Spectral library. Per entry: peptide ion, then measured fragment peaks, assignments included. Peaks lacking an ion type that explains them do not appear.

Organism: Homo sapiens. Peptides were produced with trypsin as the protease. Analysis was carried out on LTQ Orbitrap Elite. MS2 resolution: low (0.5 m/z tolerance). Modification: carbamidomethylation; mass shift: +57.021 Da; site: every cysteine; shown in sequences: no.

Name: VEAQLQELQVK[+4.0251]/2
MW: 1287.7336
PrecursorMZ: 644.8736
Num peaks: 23
201.11 5 a(2)
228.98 12 b(2)
250.05 4 y(2)
272.04 3 a(3)
300.06 8 b(3)
361.24 4 y(3)-NH3
378.19 12 y(3)
410.14 4 b(4)-H2O
428.16 9 b(4)
491.34 15 y(4)
530.77 31 y(9)++
541.24 17 b(5)
620.42 29 y(5)
635.63 100 p-H2O++
748.43 41 y(6)
861.47 42 y(7)
911.42 15 b(8)
989.55 11 y(8)
1039.49 12 b(9)
1043.52 8 y(9)-NH3
1060.62 34 y(9)
1061.59 4 y(9) iso1
1138.56 15 b(10)
Confidence in the match: firm

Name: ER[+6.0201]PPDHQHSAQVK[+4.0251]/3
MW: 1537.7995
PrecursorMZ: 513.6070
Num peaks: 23
274.04 6 b(2)-H2O
275.22 11 b(2)-NH3
337.41 8 y(6)++
369.68 18 b(6)++
392.23 21 y(7)-H2O++
424.84 25 b(7)-H2O++ or b(11)-H2O+++
433.61 22 b(7)++
469.75 91 y(8)++
501.87 100 b(8)++
536.22 19 y(5)
601.25 39 b(5)
624.75 35 y(11)++
636.18 17 b(11)-H2O++
645.67 39 b(11)++
673.44 33 y(6)
685.75 13 b(12)-H2O++
695.09 29 b(12)++
720.40 11 b(6)-H2O
738.42 7 b(6)
739.55 4 b(6) iso1
866.32 5 b(7)
867.28 1 b(7) iso1
1003.42 1 b(8)
Confidence in the match: firm

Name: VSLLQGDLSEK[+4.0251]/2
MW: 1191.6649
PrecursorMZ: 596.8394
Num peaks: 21
187.11 6 b(2)
282.04 14 b(3)-H2O
300.06 6 b(3)
367.12 8 y(3)
385.22 9 a(4)
413.14 9 b(4)
447.38 6 y(8)++
480.21 8 y(4)
503.67 23 y(9)++
541.34 14 b(5)
578.34 26 y(5)-NH3
587.51 100 p-H2O++
652.34 34 y(6)
653.41 6 y(6) iso1
763.38 9 y(7)-NH3
780.35 46 y(7)
893.43 20 y(8)
988.50 18 y(9)-H2O
989.51 19 y(9)-NH3
990.54 6 y(9)-NH3 iso1
1006.49 25 y(9)
Confidence in the match: firm

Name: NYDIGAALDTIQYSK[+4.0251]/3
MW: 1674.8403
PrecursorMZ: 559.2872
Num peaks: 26
238.10 32 y(2)
250.08 36 a(2)
261.10 16 b(2)-NH3
278.03 41 b(2)
353.12 62 b(7)++
372.29 18 y(6)++
393.14 18 b(3)
401.15 50 y(3)
409.91 65 b(8)++
429.98 37 y(7)++
486.77 68 y(8)++
529.24 100 y(4)
617.30 37 b(6)-NH3
633.45 56 y(12)-H2O++
642.29 66 y(5)
700.04 56 y(13)++
705.33 93 b(7)
706.43 45 b(7) iso1
743.39 44 y(6)
818.35 15 b(8)
858.40 69 y(7)
859.41 28 y(7) iso1
933.46 15 b(9)
953.49 9 y(8)-H2O
971.51 11 y(8)
1034.44 9 b(10)
Confidence in the match: firm

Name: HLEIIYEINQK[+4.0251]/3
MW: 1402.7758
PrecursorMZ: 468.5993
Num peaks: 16
151.09 5 y(1)
233.17 10 b(2)-H2O
261.16 10 y(2)-H2O
303.70 20 b(5)++
385.27 30 b(6)++
399.77 100 y(6)++
450.10 87 b(7)++
456.60 68 y(7)++
493.36 50 b(4)
506.38 66 y(4)
606.43 96 b(5)
635.43 37 y(5)
769.50 16 b(6)
798.52 43 y(6)
799.52 6 y(6) iso1
898.52 13 b(7)
Confidence in the match: good